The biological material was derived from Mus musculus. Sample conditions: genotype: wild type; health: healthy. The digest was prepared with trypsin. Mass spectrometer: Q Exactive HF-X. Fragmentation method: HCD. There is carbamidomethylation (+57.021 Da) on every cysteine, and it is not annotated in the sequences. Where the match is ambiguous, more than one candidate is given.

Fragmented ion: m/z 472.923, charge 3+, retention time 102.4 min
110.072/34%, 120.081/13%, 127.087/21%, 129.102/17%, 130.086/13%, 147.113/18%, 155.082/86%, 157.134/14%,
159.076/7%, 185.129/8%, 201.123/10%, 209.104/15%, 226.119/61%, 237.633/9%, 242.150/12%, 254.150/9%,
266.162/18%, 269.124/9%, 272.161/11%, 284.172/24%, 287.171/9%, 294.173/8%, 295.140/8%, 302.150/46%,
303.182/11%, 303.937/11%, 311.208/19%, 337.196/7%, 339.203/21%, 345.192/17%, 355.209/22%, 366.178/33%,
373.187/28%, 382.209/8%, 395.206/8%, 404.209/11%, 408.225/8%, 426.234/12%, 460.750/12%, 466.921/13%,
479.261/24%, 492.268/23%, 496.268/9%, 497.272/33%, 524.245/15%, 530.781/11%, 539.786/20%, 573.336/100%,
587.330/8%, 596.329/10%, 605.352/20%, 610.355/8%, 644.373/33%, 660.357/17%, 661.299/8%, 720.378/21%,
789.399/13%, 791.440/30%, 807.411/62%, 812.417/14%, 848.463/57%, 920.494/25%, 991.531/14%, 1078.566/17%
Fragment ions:
147.113,y1
610.355,y5
991.531,y8
496.268,y8(2+)
1078.566,y9
539.786,y9(2+)
339.203,b3
426.234,b4
807.411,b7
404.209,b7(2+)
129.102,y1-H2O
130.086,y1-NH3
530.781,y9-H2O(2+)
644.373,y11-H2O(2+)
408.225,b4-H2O
789.399,b7-H2O
395.206,b7-H2O(2+)
311.208,a3
466.921,precursor-H2O(3+)
120.081,Imm-F
Peptide call: [Gln->pyro-Glu]-QKVSFSFSFTKK (confidence 85%)
Calculated mass: 1415.7449 Da
Explained intensity: 26%
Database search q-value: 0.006
Protein: Histone-lysine N-methyltransferase SETD2 (Setd2, E9Q5F9)
Stretches of unproven order: Q1-V3, F5-F7, S8-K11